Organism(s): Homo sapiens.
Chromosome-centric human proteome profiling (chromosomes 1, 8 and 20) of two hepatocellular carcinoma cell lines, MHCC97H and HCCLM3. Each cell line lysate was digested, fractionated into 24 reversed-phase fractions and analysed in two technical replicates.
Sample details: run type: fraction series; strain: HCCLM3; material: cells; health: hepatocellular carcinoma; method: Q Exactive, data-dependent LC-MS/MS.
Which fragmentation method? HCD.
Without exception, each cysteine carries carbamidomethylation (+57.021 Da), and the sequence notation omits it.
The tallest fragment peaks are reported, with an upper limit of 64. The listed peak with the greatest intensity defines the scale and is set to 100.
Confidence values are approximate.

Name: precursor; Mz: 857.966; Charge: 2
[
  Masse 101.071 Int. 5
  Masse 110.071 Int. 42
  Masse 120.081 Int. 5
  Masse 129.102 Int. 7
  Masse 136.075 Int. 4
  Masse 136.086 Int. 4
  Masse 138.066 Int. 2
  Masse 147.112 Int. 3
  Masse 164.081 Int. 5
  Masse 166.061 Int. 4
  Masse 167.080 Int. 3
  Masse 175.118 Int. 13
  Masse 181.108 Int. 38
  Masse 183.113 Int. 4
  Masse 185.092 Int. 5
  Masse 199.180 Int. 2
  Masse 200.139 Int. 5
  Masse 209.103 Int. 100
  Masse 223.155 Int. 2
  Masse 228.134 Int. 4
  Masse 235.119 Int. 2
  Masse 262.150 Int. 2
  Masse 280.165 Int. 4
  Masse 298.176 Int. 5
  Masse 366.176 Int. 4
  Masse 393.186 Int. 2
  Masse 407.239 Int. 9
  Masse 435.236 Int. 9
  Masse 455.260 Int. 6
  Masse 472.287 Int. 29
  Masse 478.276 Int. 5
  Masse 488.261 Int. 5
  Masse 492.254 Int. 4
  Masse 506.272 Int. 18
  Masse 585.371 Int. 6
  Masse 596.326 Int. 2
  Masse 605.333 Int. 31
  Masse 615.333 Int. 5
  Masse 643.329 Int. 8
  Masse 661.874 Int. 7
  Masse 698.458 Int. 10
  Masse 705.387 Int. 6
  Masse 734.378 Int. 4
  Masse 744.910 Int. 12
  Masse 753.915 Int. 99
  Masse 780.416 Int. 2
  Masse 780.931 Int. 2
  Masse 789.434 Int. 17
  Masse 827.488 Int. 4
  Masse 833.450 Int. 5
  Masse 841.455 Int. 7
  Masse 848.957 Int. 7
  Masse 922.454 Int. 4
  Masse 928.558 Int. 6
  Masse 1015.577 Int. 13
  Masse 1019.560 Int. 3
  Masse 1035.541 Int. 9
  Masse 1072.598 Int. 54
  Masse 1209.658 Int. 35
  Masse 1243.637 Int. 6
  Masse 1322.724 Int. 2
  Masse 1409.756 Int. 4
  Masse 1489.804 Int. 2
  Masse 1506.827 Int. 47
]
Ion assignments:
- y(1), 175.118
- y(2), 262.150
- y(4), 472.287
- y(5), 585.371
- y(6), 698.458
- y(9), 1015.577
- y(10), 1072.598
- y(11), 1209.658
- y(11)²⁺, 605.333
- y(12)²⁺, 661.874
- y(13)²⁺, 705.387
- y(14), 1506.827
- y(14)²⁺, 753.915
- y(15)²⁺, 789.434
- b(2), 209.103
- b(4), 393.186
- b(5), 506.272
- b(6), 643.329
- b(12), 1243.637
- y(4)-NH3, 455.260
- y(11)-H2O²⁺, 596.326
- y(14)-NH3, 1489.804
- y(14)-H2O²⁺, 744.910
- b(5)-H2O, 488.261
- a(2), 181.108
- a(5), 478.276
- a(6), 615.333
- precursor-H2O²⁺, 848.957
- internal PS-H2O, 167.080
- internal PS, 185.092
- internal PSL-H2O, 280.165
- internal PSL, 298.176
- internal PSLH, 435.236
- internal PSLHG, 492.254
- immonium H, 110.071
Suggested sequence: HAPSLHGSTELLPLSR, very high
PTMs: none
Backbone bonds with an ion: 12 of 15
Taxon: Homo sapiens
Order not shown by the fragments: S8-E10, P13-L14